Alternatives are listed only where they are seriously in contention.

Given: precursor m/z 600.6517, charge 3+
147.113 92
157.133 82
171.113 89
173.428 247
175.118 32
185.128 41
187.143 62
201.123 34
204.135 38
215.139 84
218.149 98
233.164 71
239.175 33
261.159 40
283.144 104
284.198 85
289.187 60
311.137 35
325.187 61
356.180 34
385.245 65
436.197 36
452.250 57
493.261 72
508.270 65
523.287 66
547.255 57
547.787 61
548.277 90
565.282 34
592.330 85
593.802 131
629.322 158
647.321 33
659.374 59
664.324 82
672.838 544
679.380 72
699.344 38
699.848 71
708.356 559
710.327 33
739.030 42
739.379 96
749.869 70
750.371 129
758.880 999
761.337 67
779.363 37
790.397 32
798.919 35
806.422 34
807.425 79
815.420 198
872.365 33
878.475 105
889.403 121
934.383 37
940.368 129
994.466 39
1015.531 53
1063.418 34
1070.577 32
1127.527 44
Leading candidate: GLITASAGNHAQGVAYAAK
P(correct): 0.99
Modified residues: none | Calculated mass: 1798.9326 Da | Explained intensity: 65% | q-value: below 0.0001
Marked peaks: 147.113 [y1], 218.149 [y2], 289.187 [y3], 452.250 [y4], 523.287 [y5], 679.380 [y7], 878.475 [y9], 1015.531 [y10], 508.270 [y10(2+)], 593.802 [y12(2+)], 629.322 [y13(2+)], 672.838 [y14(2+)], 708.356 [y15(2+)], 758.880 [y16(2+)], 815.420 [y17(2+)], 171.113 [b2], 284.198 [b3], 385.245 [b4], 201.123 [y2-NH3], 664.324 [y14-NH3(2+)], 699.344 [y15-H2O(2+)], 699.848 [y15-NH3(2+)], 749.869 [y16-H2O(2+)], 750.371 [y16-NH3(2+)], 806.422 [y17-H2O(2+)], 187.143 [internal-IT-CO], 215.139 [internal-IT]

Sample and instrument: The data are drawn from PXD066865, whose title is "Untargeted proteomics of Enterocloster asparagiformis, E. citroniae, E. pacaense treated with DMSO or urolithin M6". The sample: material: cell lysate; treatment: vehicle (DMSO); time: 4 h. Digestion enzyme: trypsin. The mass spectrometer was Orbitrap Fusion.